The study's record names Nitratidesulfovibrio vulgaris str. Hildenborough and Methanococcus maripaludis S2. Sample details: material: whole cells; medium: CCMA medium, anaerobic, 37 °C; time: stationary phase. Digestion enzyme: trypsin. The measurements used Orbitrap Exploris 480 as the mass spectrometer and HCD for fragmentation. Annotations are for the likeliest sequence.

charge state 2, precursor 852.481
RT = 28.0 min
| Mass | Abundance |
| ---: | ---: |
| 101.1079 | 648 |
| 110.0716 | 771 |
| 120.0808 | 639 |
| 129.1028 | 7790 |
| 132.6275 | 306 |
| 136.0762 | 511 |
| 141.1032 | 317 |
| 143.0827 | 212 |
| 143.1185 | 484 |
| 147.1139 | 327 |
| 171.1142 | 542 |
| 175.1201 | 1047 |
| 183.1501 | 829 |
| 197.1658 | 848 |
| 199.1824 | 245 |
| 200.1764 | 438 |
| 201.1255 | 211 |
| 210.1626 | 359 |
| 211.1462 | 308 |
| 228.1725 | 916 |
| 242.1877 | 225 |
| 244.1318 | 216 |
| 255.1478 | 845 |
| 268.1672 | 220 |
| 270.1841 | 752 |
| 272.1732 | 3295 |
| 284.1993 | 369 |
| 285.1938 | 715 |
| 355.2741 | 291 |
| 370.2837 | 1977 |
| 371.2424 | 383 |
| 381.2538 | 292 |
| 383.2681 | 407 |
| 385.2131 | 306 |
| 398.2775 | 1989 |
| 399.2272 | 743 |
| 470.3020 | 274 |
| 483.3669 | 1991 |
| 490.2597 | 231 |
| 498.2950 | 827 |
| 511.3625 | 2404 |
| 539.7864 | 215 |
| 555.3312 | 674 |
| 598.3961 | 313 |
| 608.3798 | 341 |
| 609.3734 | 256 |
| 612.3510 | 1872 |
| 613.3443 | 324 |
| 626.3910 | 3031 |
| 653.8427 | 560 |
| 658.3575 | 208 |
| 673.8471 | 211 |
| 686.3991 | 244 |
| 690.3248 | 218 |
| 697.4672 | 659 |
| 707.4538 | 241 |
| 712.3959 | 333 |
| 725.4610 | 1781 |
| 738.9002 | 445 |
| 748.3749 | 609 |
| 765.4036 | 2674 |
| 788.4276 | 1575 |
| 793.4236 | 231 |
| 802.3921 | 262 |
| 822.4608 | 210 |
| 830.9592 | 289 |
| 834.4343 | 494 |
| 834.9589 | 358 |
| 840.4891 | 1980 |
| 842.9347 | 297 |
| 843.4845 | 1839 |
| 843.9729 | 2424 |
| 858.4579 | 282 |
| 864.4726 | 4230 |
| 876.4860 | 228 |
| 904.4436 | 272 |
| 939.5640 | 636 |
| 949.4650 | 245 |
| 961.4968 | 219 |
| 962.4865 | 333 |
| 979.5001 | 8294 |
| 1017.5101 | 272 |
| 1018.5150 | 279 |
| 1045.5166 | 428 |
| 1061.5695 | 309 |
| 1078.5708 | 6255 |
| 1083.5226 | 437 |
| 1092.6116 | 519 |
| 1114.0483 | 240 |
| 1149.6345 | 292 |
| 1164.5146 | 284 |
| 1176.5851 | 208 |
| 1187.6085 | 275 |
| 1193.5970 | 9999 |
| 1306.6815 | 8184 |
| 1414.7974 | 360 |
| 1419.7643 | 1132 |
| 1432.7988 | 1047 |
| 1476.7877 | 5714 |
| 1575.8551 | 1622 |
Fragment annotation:
| m/z | ion |
|---|---|
| 101.11 | a(1) |
| 110.07 | H immonium |
| 143.12 | internal-GL-CO |
| 171.11 | internal-GL |
| 175.12 | y(1) |
| 200.18 | a(2) |
| 210.16 | b(2)-H2O |
| 211.15 | b(2)-NH3 |
| 228.17 | b(2) |
| 255.15 | y(2)-NH3 |
| 268.17 | b(3)-NH3 |
| 270.18 | internal-VGL |
| 272.17 | y(2) |
| 284.20 | internal-GLL |
| 285.19 | b(3) |
| 370.28 | a(4) |
| 371.24 | y(3) |
| 381.25 | b(4)-NH3 |
| 383.27 | internal-VGLL |
| 398.28 | b(4) |
| 399.23 | internal-GLLD |
| 483.37 | a(5) |
| 490.26 | y(9) 2+ |
| 511.36 | b(5) |
| 539.79 | y(10) 2+ |
| 555.33 | y(5) |
| 598.40 | a(6) |
| 608.38 | b(6)-H2O |
| 612.35 | y(6) |
| 626.39 | b(6) |
| 653.84 | y(12) 2+ |
| 658.36 | b(13)-H2O 2+ |
| 697.47 | a(7) |
| 707.45 | b(7)-H2O |
| 725.46 | b(7) |
| 738.90 | y(14) 2+ |
| 748.37 | y(7)-NH3 |
| 765.40 | y(7) |
| 788.43 | y(15) 2+ |
| 840.49 | b(8) |
| 843.48 | precursor-H2O 2+ |
| 843.97 | precursor-NH3 2+ |
| 864.47 | y(8) |
| 939.56 | b(9) |
| 961.50 | y(9)-H2O |
| 979.50 | y(9) |
| 1078.57 | y(10) |
| 1092.61 | b(10) |
| 1149.63 | b(11) |
| 1193.60 | y(11) |
| 1306.68 | y(12) |
| 1419.76 | y(13) |
| 1432.80 | b(14) |
| 1476.79 | y(14) |
| 1575.86 | y(15) |
Ranking:
* KVGLLDVDVH[Oxidation]GPSVPR 0.90
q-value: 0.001 | From protein: Iron-sulfur cluster carrier protein (DVU_2109, Q72A88) | Residues: 106-121